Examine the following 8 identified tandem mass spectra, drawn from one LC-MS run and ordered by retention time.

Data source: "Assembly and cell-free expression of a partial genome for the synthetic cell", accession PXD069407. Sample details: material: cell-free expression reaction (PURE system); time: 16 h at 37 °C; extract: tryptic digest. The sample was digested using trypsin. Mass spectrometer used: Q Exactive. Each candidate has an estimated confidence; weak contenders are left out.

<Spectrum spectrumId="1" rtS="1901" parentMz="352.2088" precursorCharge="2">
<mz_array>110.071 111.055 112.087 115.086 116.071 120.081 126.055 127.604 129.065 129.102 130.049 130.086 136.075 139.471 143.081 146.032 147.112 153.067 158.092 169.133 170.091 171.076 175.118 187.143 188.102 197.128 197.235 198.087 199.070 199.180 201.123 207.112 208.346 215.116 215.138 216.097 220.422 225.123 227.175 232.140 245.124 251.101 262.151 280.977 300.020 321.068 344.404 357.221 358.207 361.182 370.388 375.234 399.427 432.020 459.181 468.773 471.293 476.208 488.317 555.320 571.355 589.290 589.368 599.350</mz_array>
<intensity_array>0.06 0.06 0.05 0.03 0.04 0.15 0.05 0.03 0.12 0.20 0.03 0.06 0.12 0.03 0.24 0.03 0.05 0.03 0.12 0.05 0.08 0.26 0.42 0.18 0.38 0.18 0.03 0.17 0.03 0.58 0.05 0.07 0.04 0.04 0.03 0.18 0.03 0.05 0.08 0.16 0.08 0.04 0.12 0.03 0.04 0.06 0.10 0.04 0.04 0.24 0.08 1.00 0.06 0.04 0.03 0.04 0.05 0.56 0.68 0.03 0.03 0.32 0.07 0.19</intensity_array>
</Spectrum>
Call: GGTLLSR
P(correct): 99%
Elemental formula: C29H54N10O10; Error: +0.9 ppm; Share of listed intensity explained: 40%
Labelled peaks:
ion	m/z
immonium R-NH3	112.087
y1-NH3	158.092
y1	175.118
a3	188.102
b3-H2O	198.087
b3	216.097
y2-NH3	245.124
y2	262.151
y3-H2O	357.221
y3-NH3	358.207
y3	375.234
y4-NH3	471.293
y4	488.317
y5-H2O	571.355
y5	589.368

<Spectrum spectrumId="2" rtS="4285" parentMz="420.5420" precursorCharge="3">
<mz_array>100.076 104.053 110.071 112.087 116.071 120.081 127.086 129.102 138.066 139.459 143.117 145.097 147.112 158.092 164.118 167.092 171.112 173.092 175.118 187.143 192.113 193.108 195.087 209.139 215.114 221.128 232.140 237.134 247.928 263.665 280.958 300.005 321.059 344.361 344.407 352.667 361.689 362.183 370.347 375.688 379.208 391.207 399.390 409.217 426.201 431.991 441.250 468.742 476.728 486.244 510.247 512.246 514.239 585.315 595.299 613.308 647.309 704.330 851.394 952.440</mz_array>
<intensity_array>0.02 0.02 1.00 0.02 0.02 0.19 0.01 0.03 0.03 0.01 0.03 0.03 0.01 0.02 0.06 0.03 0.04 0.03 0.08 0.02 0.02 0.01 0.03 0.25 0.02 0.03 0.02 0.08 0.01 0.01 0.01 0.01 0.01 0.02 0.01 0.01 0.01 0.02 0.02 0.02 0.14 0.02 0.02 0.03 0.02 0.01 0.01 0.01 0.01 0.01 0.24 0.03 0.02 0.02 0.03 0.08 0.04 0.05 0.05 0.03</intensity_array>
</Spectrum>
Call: HVATFGHMFGR
P(correct): 99%
Elemental formula: C57H82N18O13S; Error: +1.0 ppm; Share of listed intensity explained: 85%
Labelled peaks:
ion	m/z
immonium M	104.053
immonium H	110.071
immonium R-NH3	112.087
immonium F	120.081
int VA-CO	143.117
int AT-CO	145.097
y1-NH3	158.092
int GH-CO	167.092
int VA	171.112
int AT	173.092
y1	175.118
int GH	195.087
a2	209.139
y2-NH3	215.114
y2	232.140
b2	237.134
y6++	352.667
y3-NH3	362.183
b7++	375.688
y3	379.208
b4-H2O	391.207
b4	409.217
y7++	426.201
y8++	476.728
y4	510.247
y9++	512.246
a6	585.315
b6-H2O	595.299
b6	613.308
y5	647.309
y6	704.330
y7	851.394
y8	952.440

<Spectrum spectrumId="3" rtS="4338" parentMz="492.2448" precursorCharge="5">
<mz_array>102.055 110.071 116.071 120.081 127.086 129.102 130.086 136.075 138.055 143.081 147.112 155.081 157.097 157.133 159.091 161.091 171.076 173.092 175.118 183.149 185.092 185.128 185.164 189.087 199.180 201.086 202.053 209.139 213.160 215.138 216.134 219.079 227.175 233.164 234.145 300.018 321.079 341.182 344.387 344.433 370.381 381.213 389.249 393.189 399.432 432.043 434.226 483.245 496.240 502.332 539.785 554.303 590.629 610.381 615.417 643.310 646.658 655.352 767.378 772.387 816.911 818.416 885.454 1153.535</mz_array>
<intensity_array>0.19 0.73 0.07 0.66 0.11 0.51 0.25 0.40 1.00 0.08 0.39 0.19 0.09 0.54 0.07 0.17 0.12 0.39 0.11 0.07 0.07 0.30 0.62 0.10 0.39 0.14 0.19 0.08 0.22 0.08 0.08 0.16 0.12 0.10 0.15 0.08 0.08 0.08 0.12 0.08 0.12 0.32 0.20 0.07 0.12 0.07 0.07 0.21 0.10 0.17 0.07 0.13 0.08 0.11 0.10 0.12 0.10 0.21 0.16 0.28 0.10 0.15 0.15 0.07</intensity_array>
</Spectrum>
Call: IAM(ox)TSPAHVTGINRPHDFDFSK
P(correct): 90%
Elemental formula: C108H165N31O33S; Error: -1.2 ppm; Share of listed intensity explained: 37%
Labelled peaks:
ion	m/z
immonium H	110.071
immonium F	120.081
y1-H2O	129.102
y1-NH3	130.086
y1	147.112
a2	157.133
b2	185.128
y2-H2O	216.134
y2	234.145
y3	381.213
int SPAH	393.189
y4	496.240
y15+++	590.629
y5	643.310
y17+++	646.658
y13++	767.378
y14++	816.911

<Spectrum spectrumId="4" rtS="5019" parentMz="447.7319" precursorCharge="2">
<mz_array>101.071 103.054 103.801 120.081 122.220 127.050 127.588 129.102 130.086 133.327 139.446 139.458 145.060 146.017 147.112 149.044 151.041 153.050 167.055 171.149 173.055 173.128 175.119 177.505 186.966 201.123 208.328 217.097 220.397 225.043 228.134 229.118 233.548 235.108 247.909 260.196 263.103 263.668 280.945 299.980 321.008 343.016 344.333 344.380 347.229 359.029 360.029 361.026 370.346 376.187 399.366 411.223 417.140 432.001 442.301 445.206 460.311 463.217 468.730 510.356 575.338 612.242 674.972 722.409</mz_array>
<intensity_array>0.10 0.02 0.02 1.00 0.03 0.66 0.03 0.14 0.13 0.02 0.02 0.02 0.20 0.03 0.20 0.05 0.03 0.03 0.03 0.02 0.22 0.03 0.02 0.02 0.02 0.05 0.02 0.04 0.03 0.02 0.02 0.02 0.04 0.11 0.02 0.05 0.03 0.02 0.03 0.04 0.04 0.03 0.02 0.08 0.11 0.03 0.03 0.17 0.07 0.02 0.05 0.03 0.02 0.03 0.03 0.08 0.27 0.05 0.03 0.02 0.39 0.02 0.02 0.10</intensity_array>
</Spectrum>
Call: GDFDLSLK
P(correct): 99%
Elemental formula: C40H63N9O14; Error: -0.2 ppm; Share of listed intensity explained: 59%
Labelled peaks:
ion	m/z
immonium F	120.081
y1-H2O	129.102
y1-NH3	130.086
a2	145.060
y1	147.112
b2	173.055
int LS-CO	173.128
int LS	201.123
int DL	229.118
int DF-CO	235.108
y2	260.196
int DF	263.103
y3	347.229
int FDL	376.187
b4-H2O	417.140
y4-H2O	442.301
y4	460.311
int FDLS	463.217
y5	575.338
y6	722.409

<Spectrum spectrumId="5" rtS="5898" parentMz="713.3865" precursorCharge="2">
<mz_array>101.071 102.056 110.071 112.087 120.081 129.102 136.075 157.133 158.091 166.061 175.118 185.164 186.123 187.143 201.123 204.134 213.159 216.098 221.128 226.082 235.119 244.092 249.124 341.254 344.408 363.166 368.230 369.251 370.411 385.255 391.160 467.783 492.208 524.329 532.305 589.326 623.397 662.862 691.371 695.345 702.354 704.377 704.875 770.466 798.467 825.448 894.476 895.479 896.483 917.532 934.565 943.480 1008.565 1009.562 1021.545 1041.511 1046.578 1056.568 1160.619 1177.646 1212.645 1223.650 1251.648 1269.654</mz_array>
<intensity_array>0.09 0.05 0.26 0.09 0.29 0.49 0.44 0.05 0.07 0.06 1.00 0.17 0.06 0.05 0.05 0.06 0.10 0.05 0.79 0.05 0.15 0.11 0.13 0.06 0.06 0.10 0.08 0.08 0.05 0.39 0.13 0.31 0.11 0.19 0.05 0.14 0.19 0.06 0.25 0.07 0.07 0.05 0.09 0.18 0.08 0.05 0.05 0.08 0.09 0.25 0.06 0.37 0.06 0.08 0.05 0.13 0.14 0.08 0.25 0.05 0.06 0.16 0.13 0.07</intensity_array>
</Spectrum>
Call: TFNEFFVRPLR
P(correct): 99%
Elemental formula: C68H100N18O16; Error: +1.4 ppm; Share of listed intensity explained: 61%
Labelled peaks:
ion	m/z
immonium E	102.056
immonium R-NH3	112.087
immonium F	120.081
y1-NH3	158.091
y1	175.118
int NE-CO	216.098
a2	221.128
int NE-H2O	226.082
int NE	244.092
b2	249.124
b3	363.166
y3-NH3	368.230
y3	385.255
int FNE	391.160
y7++	467.783
b4	492.208
y4-NH3	524.329
y8++	532.305
y9++	589.326
y5-NH3	623.397
y10++	662.862
prec-H2O++	704.377
prec-NH3++	704.875
y6-NH3	770.466
y7-NH3	917.532
y7	934.565
b8	1041.511
y8-NH3	1046.578
y9-NH3	1160.619
y9	1177.646
a10	1223.650
b10	1251.648

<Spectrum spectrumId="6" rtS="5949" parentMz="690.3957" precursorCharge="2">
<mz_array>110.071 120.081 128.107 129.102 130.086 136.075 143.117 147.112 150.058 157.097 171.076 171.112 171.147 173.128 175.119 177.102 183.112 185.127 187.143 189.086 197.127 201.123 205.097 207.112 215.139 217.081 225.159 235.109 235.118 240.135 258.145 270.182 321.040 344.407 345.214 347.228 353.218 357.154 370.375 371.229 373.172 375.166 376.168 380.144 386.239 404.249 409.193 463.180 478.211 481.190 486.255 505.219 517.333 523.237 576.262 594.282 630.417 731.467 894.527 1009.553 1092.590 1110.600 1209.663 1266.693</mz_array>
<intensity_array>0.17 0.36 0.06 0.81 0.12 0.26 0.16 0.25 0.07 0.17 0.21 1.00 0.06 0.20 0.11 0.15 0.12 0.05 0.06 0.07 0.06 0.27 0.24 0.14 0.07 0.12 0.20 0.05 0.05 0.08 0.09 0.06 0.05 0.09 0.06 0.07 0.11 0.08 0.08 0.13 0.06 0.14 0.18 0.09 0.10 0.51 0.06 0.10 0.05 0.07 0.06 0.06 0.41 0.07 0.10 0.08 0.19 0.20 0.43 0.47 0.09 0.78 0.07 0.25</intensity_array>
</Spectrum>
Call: IGVTDYTILGTVK
P(correct): 99%
Elemental formula: C63H106N14O20; Error: +4.4 ppm; Share of listed intensity explained: 72%
Labelled peaks:
ion	m/z
y1-H2O	129.102
y1-NH3	130.086
immonium Y	136.075
a2	143.117
y1	147.112
int GV	157.097
b2	171.112
int VT-CO	173.128
int VT-H2O	183.112
int TI-CO	187.143
int TD-CO	189.086
int TI-H2O	197.127
int VT	201.123
int TI	215.139
int TD	217.081
int GVT-H2O	240.135
int GVT	258.145
b3	270.182
y3	347.228
b4-H2O	353.218
b4	371.229
int GVTD	373.172
int TDY	380.144
y4-H2O	386.239
y4	404.249
int TDYT	481.190
b5	486.255
y5	517.333
y6	630.417
y7	731.467
y8	894.527
y9	1009.553
y10-H2O	1092.590
y10	1110.600
y11	1209.663
y12	1266.693

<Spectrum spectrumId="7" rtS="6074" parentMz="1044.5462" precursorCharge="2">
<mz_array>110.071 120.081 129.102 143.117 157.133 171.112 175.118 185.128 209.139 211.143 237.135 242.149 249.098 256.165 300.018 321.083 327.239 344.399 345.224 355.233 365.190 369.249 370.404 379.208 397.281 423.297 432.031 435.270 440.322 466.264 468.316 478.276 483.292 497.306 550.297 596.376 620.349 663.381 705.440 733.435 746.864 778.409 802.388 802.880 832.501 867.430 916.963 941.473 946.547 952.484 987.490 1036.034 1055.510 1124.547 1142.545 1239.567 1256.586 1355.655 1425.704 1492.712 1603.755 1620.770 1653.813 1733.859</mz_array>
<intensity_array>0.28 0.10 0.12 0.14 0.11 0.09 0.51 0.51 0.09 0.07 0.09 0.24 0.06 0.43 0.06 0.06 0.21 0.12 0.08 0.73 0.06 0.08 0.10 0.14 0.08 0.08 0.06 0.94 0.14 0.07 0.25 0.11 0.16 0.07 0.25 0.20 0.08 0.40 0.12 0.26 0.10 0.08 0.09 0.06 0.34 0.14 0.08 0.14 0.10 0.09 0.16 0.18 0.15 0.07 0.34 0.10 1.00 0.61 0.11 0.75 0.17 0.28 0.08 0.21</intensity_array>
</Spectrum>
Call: IAAVLQHVNSNYDIDLFR
P(correct): 99%
Elemental formula: C94H146N26O28; Error: -1.0 ppm; Share of listed intensity explained: 87%
Labelled peaks:
ion	m/z
immonium H	110.071
immonium F	120.081
int AV-CO	143.117
a2	157.133
int AV	171.112
y1	175.118
b2	185.128
int HV-CO	209.139
int HV	237.135
int LQ	242.149
b3	256.165
a4	327.239
b4	355.233
int QHV	365.190
int LQH	379.208
y3	435.270
a5	440.322
b5	468.316
int VLQH	478.276
y4	550.297
b6	596.376
y5	663.381
a7	705.440
b7	733.435
y12++	746.864
y6	778.409
b8	832.501
y14++	867.430
y15++	916.963
y7	941.473
b9	946.547
y16++	952.484
prec-NH3++	1036.034
y8	1055.510
y9	1142.545
y10-NH3	1239.567
y10	1256.586
y11	1355.655
b13	1425.704
y12	1492.712
y13-NH3	1603.755
y13	1620.770
b15	1653.813
y14	1733.859

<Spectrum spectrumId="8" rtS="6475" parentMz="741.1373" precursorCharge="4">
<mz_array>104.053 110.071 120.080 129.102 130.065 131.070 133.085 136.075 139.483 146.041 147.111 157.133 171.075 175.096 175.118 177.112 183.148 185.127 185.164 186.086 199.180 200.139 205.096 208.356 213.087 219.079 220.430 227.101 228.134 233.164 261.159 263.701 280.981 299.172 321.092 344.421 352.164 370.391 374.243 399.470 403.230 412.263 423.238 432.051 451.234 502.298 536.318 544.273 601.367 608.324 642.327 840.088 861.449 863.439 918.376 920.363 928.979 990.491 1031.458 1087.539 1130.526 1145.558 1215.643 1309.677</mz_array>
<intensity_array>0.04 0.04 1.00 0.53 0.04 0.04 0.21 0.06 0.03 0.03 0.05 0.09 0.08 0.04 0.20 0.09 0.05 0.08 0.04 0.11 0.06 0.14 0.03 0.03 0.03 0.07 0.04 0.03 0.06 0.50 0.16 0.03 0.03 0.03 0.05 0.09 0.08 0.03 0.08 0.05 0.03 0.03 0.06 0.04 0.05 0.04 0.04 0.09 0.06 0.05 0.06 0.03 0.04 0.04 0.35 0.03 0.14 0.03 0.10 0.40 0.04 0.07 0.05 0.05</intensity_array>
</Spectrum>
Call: FLLANLNGFDPAKDMVKPEEMVVLDR
P(correct): 90%
Elemental formula: C133H213N33O39S2; Error: +2.1 ppm; Share of listed intensity explained: 58%
Labelled peaks:
ion	m/z
immonium M	104.053
immonium F	120.080
int LA-CO	157.133
y1	175.118
int LA	185.127
int AN	186.086
int AK	200.139
int GF	205.096
int DP	213.087
int PE	227.101
int NL	228.134
a2	233.164
b2	261.159
int LAN	299.172
b3	374.243
y3	403.230
y4	502.298
y9++	544.273
y5	601.367
y10++	608.324
int PAKDMV	642.327
y7	861.449
y23+++	863.439
y16++	928.979
y8	990.491
y9	1087.539
y20++	1145.558
y10	1215.643